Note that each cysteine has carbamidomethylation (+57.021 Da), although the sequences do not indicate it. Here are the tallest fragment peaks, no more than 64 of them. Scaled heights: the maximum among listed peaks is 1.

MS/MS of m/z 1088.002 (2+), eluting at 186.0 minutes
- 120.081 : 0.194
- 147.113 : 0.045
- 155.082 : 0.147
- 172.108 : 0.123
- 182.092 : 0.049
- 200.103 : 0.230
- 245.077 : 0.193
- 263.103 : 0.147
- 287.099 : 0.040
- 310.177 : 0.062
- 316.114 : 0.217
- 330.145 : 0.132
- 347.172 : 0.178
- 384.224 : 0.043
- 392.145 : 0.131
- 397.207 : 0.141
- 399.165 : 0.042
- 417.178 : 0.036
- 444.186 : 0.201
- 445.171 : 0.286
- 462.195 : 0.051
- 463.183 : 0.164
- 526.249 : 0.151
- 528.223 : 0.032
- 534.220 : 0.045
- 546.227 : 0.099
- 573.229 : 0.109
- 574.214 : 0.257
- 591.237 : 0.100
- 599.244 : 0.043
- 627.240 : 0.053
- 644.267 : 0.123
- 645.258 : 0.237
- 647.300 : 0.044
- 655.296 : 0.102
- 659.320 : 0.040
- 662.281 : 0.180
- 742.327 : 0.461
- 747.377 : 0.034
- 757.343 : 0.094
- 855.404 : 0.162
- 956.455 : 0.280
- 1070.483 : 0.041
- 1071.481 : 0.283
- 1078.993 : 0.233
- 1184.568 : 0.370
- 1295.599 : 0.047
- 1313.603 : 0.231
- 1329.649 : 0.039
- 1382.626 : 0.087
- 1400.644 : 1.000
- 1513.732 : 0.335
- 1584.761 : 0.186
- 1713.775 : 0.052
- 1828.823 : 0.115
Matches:
1) QAFDEAISELDTLSEESYK: 99%
Molecular formula: C94H143N21O38; Calculated mass: 2173.9903 Da; Backbone bonds with an ion: 17 of 18; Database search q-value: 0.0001; Neutral mass: 2173.989 Da; Order not fixed by the main ion series: Q1-A2
Identified fragments:
* 120.08 = immonium F
* 147.11 = y1
* 172.11 = a2
* 182.09 = b2-H2O
* 200.10 = b2
* 245.08 = int DE
* 263.10 = int FD
* 310.18 = y2
* 316.11 = int DEA
* 330.15 = b3-NH3
* 347.17 = b3
* 392.15 = int FDE
* 397.21 = y3
* 444.19 = b4-H2O
* 445.17 = b4-NH3
* 462.20 = b4
* 463.18 = int AFDE
* 526.25 = y4
* 573.23 = b5-H2O
* 574.21 = b5-NH3
* 591.24 = b5
* 644.27 = b6-H2O
* 645.26 = b6-NH3
* 655.30 = y5
* 662.28 = b6
* 742.33 = y6
* 757.34 = b7-H2O
* 855.40 = y7
* 956.46 = y8
* 1071.48 = y9
* 1078.99 = parent-H2O^2
* 1184.57 = y10
* 1295.60 = y11-H2O
* 1313.60 = y11
* 1382.63 = y12-H2O
* 1400.64 = y12
* 1513.73 = y13
* 1584.76 = y14
* 1713.78 = y15
* 1828.82 = y16

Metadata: Proteolytic enzyme: trypsin. The instrument used was Q Exactive.